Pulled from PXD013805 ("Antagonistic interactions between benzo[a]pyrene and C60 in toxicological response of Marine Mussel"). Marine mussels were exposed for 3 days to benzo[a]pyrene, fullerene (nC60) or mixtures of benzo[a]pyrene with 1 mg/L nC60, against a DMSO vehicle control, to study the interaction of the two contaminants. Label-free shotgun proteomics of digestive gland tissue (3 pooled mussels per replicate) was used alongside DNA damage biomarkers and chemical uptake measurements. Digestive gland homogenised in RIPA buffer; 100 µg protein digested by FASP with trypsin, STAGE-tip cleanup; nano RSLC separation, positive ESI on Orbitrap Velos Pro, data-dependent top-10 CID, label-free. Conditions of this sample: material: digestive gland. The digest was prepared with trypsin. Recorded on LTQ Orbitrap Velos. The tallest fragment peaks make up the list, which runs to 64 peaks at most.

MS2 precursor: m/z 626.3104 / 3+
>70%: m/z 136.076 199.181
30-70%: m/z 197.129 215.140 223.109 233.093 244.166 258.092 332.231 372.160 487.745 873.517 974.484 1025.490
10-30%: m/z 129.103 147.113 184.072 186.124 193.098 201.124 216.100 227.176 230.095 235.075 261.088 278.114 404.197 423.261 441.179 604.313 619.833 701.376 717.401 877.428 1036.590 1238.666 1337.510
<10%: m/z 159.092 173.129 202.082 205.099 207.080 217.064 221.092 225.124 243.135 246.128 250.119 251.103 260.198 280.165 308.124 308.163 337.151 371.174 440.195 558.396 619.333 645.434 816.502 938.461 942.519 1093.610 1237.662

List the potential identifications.
  EIM[Oxidation]SYGSGYGGNSLLGKK 0.99

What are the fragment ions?
y1 (147.113), y3 (332.231), y5 (558.396), y6 (645.434), y8 (816.502), y9 (873.517), y10 (1036.590), y11 (1093.610), y13 (1237.662), y13++ (619.333), b2 (243.135), y1-H2O (129.103), b2-H2O (225.124), b3-H2O (372.160), a2 (215.140), internal GSG-H2O (184.072), internal GSG (202.082), internal GYG (278.114), internal SYG (308.124), Imm-Y (136.076), y13++ isotope (619.833), y13 isotope (1238.666)

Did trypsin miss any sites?
1, namely after K17.

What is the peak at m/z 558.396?
Identity of m/z 558.396: y5 - the last 5 residues (LLGKK), charge 1+.

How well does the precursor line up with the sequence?
The calculated m/z comes out at 626.3085, for an error of +3.0 ppm.

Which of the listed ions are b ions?
b2.